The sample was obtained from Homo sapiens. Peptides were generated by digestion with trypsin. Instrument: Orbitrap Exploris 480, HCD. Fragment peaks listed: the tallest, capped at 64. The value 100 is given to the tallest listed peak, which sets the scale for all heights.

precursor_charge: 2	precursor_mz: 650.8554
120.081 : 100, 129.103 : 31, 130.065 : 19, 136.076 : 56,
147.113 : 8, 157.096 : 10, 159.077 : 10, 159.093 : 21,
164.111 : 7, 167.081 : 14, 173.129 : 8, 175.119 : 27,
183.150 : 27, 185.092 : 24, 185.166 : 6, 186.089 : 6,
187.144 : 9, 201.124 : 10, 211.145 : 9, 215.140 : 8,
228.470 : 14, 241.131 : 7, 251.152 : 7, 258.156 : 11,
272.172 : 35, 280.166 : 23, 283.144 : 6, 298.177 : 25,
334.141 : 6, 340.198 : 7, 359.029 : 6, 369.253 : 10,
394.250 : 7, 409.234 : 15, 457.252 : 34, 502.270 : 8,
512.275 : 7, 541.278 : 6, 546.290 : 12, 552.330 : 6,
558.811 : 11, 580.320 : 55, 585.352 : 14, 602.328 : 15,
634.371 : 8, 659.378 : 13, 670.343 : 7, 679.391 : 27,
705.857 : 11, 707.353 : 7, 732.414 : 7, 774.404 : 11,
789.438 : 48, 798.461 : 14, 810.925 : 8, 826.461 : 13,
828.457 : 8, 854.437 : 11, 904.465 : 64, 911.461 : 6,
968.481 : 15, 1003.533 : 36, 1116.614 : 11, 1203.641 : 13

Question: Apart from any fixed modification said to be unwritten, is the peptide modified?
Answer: No reportable modification.

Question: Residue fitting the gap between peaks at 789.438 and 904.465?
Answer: A residue mass of 115.027, that of aspartate (D), matches the observed gap of 115.027.

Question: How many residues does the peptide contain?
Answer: It contains 12 residues.

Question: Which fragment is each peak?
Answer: 120.081 immonium F, 904.465 y(8), 789.438 y(7), 1003.533 y(9), 457.252 y(4), 175.119 y(1), 298.177 b(3), 185.092 b(2), 280.166 b(3)-H2O, 602.328 y(11)^2, 585.352 y(5), 167.081 b(2)-H2O, 1203.641 y(11), 1116.614 y(10), 558.811 y(10)^2, 157.096 a(2), 201.124 int SL, 502.270 y(9)^2, 173.129 int SL-CO, 732.414 y(6), 512.275 b(5), 186.089 int GQ

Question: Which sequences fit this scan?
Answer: PSLVDGFKPGQR
Confidence in the match: high, 99%

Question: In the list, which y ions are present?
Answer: y1, y4, y5, y6, y7, y8, y9, y10 and y11.

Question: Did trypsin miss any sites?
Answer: Zero missed sites.

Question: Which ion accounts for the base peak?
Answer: For m/z 120.081, the assignment is immonium F: the immonium ion of phenylalanine.